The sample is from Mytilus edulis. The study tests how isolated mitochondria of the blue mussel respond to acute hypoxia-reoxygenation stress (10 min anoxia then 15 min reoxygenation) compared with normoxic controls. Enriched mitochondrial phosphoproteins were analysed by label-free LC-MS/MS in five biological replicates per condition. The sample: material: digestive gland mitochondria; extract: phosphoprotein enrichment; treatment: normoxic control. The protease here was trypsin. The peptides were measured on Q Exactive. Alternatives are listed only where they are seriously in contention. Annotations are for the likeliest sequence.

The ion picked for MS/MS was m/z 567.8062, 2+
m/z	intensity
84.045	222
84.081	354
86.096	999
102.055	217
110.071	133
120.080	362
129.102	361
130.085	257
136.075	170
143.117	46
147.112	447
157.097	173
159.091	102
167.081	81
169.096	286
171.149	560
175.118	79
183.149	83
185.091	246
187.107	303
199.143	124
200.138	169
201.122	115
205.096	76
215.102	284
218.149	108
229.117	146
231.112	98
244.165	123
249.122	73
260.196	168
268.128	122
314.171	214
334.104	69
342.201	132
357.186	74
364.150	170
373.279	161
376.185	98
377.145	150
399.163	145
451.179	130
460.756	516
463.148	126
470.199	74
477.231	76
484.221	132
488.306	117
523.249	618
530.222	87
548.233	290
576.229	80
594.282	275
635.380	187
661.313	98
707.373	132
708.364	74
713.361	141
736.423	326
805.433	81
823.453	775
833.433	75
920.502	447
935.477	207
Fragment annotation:
84.081	K-NH3 immonium
86.096	L/I immonium
120.080	F immonium
129.102	y1-H2O+
130.085	y1-NH3+
147.112	y1+
157.097	int. PS-CO
167.081	int. PS-H2O
185.091	int. PS
187.107	a2+
201.122	int. DL-CO
215.102	b2+
229.117	int. DL
231.112	int. TF-H2O
249.122	int. TF
260.196	y2+
342.201	int. DLL
364.150	int. TFD
373.279	y3+
376.185	int. FDL
451.179	int. STFD
460.756	y8++
477.231	int. TFDL
488.306	y4+
548.233	int. PSTFD
635.380	y5+
661.313	int. PSTFDL
736.423	y6+
823.453	y7+
920.502	y8+
Peptide: VDPSTFDLLK - high
Calculated mass: 1133.5968 Da
Bonds covered: 8 of 9
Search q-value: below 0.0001
From protein: non-specific serine/threonine protein kinase (MEDL_26216, A0A8S3RZG8)